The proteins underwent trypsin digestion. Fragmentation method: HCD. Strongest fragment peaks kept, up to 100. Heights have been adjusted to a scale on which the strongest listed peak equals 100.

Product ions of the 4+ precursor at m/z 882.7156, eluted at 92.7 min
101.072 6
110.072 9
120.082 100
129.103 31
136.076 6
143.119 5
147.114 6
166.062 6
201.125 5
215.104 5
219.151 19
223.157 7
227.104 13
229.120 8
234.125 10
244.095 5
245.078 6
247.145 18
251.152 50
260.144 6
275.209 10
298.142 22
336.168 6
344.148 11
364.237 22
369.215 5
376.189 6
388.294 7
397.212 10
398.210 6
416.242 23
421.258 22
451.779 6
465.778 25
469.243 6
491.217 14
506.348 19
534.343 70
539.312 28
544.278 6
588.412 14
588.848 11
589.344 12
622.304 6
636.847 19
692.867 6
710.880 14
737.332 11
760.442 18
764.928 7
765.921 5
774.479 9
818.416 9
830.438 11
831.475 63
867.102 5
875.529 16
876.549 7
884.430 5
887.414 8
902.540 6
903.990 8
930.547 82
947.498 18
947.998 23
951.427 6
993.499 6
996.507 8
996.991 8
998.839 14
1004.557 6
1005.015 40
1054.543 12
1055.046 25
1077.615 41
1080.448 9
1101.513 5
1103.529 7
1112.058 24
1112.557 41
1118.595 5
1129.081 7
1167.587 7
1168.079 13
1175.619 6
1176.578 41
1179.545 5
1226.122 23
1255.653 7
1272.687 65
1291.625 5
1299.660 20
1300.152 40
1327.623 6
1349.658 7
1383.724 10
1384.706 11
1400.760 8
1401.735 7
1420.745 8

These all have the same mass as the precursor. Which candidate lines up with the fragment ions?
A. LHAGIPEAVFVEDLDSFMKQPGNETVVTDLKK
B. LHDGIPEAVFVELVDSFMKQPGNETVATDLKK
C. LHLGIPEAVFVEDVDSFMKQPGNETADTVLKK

Choice C (LHLGIPEAVFVEDVDSFMKQPGNETADTVLKK). Matched b and y ions by option: 5 for A, 21 for B and 37 for C.

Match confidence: 0.99
Assigned peaks: 147.114 y1, 275.209 y2, 388.294 y3, 588.412 y5, 774.479 y7, 875.529 y8, 1004.557 y9, 1175.619 y11, 1272.687 y12, 636.847 y12++, 1400.760 y13, 764.928 y14++, 830.438 y15++, 903.990 y16++, 947.498 y17++, 1005.015 y18++, 1054.543 y19++, 1112.058 y20++, 1176.578 y21++, 1226.122 y22++, 1299.660 y23++, 1384.706 y25++, 998.839 y27+++, 251.152 b2, 364.237 b3, 421.258 b4, 534.343 b5, 760.442 b7, 831.475 b8, 416.242 b8++, 930.547 b9, 465.778 b9++, 1077.615 b10, 539.312 b10++, 588.848 b11++, 1420.745 b13, 710.880 b13++, 129.103 y1-H2O, 1255.653 y12-NH3, 1383.724 y13-NH3, 996.507 y18-NH3++, 1167.587 y21-H2O++, 223.157 a2, 506.348 a5, 201.125 internal TV, 215.104 internal DV, 219.151 internal VF-CO, 227.104 internal PE, 229.120 internal VE, 244.095 internal NE, 245.078 internal ED, 247.145 internal VF, 260.144 internal MK, 298.142 internal PEA, 344.148 internal VED, 376.189 internal FVE, 397.212 internal GIPE, 491.217 internal FVED, 544.278 internal PEAVF, 101.072 immonium Q, 110.072 immonium H, 120.082 immonium F, 947.998 y17++ 13C, 1055.046 y19++ 13C, 1112.557 y20++ 13C, 1168.079 y21-H2O++ 13C, 1300.152 y23++ 13C